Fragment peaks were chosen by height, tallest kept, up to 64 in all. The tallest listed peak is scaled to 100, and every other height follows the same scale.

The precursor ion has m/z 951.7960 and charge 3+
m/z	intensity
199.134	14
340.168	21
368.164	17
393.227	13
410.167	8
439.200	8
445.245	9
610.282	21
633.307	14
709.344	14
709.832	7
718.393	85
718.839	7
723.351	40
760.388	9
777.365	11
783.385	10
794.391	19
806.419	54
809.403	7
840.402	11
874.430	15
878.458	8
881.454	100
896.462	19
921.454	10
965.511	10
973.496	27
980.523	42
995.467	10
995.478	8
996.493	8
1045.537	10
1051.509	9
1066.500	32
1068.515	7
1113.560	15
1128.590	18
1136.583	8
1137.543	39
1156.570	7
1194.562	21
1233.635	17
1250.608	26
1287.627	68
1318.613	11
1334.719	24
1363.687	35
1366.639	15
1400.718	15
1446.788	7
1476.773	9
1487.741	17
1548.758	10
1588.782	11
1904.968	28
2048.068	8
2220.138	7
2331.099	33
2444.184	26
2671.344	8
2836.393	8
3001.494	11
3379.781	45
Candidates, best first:
1. [Carbamidomethyl]-YFAGNLASGGAAGATSLC[Carbamidomethyl]FVYPLDFAR [0.65]
Precursor neutral mass: 2852.366 Da
Interpreted peaks:
199.134	14	?
340.168	21	a2
368.164	17	b2
393.227	13	y3
410.167	8	?
439.200	8	b3
445.245	9	?
610.282	21	?
633.307	14	?
709.344	14	?
709.832	7	?
718.393	85	y6
718.839	7	?
723.351	40	b6
760.388	9	?
777.365	11	b7-NH3
783.385	10	?
794.391	19	b7
806.419	54	?
809.403	7	?
840.402	11	?
874.430	15	?
878.458	8	?
881.454	100	y7
896.462	19	?
921.454	10	y17-NH3^2+
965.511	10	?
973.496	27	?
980.523	42	y8
995.467	10	b10
995.478	8	?
996.493	8	?
1045.537	10	?
1051.509	9	?
1066.500	32	b11
1068.515	7	?
1113.560	15	y22-H2O^2+
1128.590	18	?
1136.583	8	?
1137.543	39	b12
1156.570	7	?
1194.562	21	b13
1233.635	17	?
1250.608	26	?
1287.627	68	y10
1318.613	11	?
1334.719	24	?
1363.687	35	?
1366.639	15	b15
1400.718	15	y11
1446.788	7	?
1476.773	9	?
1487.741	17	y12
1548.758	10	b17-H2O
1588.782	11	y13
1904.968	28	?
2048.068	8	?
2220.138	7	?
2331.099	33	?
2444.184	26	?
2671.344	8	?
2836.393	8	?
3001.494	11	?
3379.781	45	?

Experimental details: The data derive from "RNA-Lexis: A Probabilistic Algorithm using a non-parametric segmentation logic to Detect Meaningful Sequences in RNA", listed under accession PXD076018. Organism(s): Homo sapiens. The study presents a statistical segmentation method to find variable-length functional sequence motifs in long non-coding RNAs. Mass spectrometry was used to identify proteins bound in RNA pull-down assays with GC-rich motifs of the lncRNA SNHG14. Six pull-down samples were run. The protease used was trypsin. The instrument in this experiment was Orbitrap Exploris 480. Processing: isotope clusters collapsed and converted to charge 1; other peaks left as measured.